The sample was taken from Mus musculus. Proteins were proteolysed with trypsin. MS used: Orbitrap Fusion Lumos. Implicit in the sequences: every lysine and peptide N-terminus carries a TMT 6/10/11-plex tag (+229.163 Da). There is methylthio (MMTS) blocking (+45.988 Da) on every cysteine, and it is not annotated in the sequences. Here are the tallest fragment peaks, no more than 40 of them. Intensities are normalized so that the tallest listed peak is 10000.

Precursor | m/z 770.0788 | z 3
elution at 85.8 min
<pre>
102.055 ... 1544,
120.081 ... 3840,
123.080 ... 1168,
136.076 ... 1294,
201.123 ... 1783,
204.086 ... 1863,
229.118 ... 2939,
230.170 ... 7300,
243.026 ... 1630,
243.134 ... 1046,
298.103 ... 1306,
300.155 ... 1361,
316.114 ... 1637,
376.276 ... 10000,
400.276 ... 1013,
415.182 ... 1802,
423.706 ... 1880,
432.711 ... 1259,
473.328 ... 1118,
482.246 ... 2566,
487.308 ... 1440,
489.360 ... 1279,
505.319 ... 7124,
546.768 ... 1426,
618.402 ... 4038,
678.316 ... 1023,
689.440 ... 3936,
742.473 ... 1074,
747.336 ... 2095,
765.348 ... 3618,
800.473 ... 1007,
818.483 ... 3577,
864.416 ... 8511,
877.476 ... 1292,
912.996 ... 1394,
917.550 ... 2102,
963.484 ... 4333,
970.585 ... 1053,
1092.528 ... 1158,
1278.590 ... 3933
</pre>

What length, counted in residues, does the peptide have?
Length: 17 residues.

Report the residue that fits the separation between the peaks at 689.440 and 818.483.
For a gap of 129.043, the match is glutamate (E), with residue mass 129.043.

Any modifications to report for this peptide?
No reportable modification.

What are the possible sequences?
GLCESVVEADLVEALEK
Assignment confidence: almost certain, 99%

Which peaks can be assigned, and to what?
376.28 [y1] | 505.32 [y2] | 618.40 [y3] | 689.44 [y4] | 818.48 [y5] | 917.55 [y6] | 400.28 [b2] | 678.32 [b4] | 765.35 [b5] | 864.42 [b6] | 963.48 [b7] | 1092.53 [b8] | 1278.59 [b10] | 487.31 [y2-H2O] | 800.47 [y5-H2O] | 747.34 [b5-H2O] | 201.12 [internal-VE-CO] | 229.12 [internal-VE] | 243.13 [internal-LE] | 298.10 [internal-EAD-H2O] | 300.16 [internal-VEA] | 316.11 [internal-EAD] | 415.18 [internal-VEAD] | 102.06 [immonium E] | 230.17 [cleaved tag]

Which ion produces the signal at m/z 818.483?
m/z 818.483, ion y5, the last 5 residues (EALEK), charge 1+.